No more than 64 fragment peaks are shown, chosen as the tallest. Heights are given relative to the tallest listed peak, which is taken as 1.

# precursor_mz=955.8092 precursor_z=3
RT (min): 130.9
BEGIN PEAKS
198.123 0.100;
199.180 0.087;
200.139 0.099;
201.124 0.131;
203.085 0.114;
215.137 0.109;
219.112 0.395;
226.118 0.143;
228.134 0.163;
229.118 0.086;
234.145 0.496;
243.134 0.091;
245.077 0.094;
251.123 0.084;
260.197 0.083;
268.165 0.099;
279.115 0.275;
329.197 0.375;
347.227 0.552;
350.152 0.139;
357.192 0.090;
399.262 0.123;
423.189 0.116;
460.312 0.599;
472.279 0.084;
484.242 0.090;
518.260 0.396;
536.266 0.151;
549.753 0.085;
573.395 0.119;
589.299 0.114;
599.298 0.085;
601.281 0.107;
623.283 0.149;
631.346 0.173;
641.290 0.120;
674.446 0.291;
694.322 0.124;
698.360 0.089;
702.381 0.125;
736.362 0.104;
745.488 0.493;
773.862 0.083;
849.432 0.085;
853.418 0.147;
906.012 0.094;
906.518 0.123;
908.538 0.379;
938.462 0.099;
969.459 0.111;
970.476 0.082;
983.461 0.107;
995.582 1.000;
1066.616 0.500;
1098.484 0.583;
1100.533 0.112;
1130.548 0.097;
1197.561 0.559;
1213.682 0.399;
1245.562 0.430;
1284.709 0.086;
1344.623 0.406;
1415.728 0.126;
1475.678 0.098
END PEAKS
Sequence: (ac)-VDLTQVM(ox)DDEVFMAFASYATIILSK
Certainty: 0.55
Other contenders: (ac)-VDLTQVMDDEVFM(ox)AFASYATIILSK, 0.35
Too few site-determining ions to place the modification firmly.
From protein: Microsomal glutathione S-transferase 1 (MGST1, P10620)
Precursor neutral mass: 2864.406 Da
Identified fragments under the best match:
y2+: 234.15
y3+: 347.23
y4+: 460.31
y5+: 573.40
y6+: 674.45
y7+: 745.49
y8+: 908.54
y9+: 995.58
y10+: 1066.62
y11+: 1213.68
y12+: 1284.71
b5+: 599.30
b6+: 698.36
a2+: 229.12
int(FMA): 350.15
int(ATII): 399.26
int(SYAT): 423.19

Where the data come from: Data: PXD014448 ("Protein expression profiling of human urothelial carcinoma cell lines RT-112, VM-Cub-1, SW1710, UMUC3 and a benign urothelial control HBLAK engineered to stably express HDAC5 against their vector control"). The sample was taken from Homo sapiens. Conditions of this sample: strain: VM-CUB-1; material: cultured cells; genotype: HDAC5 overexpression (lentiviral); health: urothelial carcinoma; medium: DMEM GlutaMAX with 10% fetal calf serum. Cleaved with trypsin. Instrument: Q Exactive (fragmentation by HCD).